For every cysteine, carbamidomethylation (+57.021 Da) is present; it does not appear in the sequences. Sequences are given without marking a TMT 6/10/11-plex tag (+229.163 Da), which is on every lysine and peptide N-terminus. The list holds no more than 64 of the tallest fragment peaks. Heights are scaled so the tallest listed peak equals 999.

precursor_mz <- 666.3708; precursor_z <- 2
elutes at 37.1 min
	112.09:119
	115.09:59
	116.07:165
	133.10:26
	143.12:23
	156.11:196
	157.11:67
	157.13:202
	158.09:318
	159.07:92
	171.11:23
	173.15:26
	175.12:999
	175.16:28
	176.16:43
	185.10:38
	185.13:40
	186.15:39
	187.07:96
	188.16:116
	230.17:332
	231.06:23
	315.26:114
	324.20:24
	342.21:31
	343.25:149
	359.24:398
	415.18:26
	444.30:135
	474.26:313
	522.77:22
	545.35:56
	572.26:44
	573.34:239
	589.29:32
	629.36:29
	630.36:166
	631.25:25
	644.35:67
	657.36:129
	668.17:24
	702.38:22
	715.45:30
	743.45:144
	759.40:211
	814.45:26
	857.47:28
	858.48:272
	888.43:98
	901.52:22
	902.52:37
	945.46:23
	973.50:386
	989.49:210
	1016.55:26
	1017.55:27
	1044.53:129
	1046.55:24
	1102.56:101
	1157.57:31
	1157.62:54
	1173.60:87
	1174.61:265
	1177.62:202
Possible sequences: {"LTEGLDDALR": "near certain"}
Elemental formula: C54[13C]4H99N14[15N]O20
Precursor error: -1.9 ppm
Cleavages seen: 9 of 9
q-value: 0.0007
From protein: Uncharacterized protein (HaLaN_15924, A0A699Z8R1)
Residues: 391-400
Measured neutral mass: 1330.727 Da
Peak identities:
112.09	imm. R-NH3
157.13	int(AL-CO)
158.09	y1-NH3+
159.07	int(EG-CO)
175.12	y1+
185.13	int(AL)
187.07	int(EG)
230.17	cleaved tag
231.06	int(DD)
315.26	a1+
342.21	y3-NH3+
343.25	b1+
359.24	y3+
444.30	b2+
474.26	y4+
545.35	a3+
572.26	y5-NH3+
573.34	b3+
589.29	y5+
630.36	b4+
657.36	precursor-H2O++
702.38	y6+
715.45	a5+
743.45	b5+
759.40	y7+
858.48	b6+
888.43	y8+
973.50	b7+
989.49	y9+
1016.55	a8+
1017.55	a8+ iso1
1044.53	b8+
1157.62	b9+

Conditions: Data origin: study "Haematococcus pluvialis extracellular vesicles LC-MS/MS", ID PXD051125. Recorded for this sample: organism: Haematococcus pluvialis; material: extracellular vesicles from culture medium; treatment: high light (350 µmol/m2/s) and sodium acetate (45 mM) stress; extract: exosome protein extraction kit, tryptic peptides; method: TMT labelling, HPLC fractionation, LC-MS/MS. Proteins were subjected to digestion with trypsin.